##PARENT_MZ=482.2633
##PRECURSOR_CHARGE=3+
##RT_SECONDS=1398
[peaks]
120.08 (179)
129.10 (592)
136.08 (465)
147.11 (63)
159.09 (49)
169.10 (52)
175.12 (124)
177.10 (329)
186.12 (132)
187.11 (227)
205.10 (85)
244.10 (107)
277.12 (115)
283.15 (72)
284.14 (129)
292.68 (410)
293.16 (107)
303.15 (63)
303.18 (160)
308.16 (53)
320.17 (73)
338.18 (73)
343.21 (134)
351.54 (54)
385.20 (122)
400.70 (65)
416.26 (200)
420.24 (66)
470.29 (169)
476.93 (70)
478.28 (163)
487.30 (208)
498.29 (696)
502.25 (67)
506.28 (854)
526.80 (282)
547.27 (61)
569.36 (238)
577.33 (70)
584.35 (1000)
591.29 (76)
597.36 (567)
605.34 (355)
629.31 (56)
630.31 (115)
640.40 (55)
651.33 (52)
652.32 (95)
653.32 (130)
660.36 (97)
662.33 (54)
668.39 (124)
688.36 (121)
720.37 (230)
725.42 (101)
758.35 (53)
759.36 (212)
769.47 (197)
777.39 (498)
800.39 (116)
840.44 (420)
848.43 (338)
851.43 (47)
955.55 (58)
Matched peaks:
187.11: y2
343.21: y3
506.28: y4
605.34: y5
720.37: y6
777.39: y7
848.43: y8
385.20: b3
498.29: b4
597.36: b5
668.39: b6
725.42: b7
840.44: b8
169.10: y2-H2O
470.29: a4
569.36: a5
640.40: a6
244.10: internal-AGD
320.17: internal-YR
136.08: imm. Y
First choice: RPMLVAGDVYRPA - 99%
Theoretical neutral mass: 1443.7657 Da
Precursor error: +1.7 ppm
Bond coverage: 9 of 12
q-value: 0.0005
Protein: Signal recognition particle protein (ffh, A0A1M6KU80)

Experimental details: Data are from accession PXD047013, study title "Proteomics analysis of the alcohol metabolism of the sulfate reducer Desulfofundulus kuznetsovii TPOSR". Taxonomy: Desulfofundulus sp. TPOSR. Conditions of this sample: strain: TPOSR (DSM 110707); genome: GCF_011393055.1; material: cells; treatment: lactate (20 mM) as electron donor; time: mid-exponential phase. Protease: trypsin. Spectra from Orbitrap Exploris 480, fragmentation method HCD.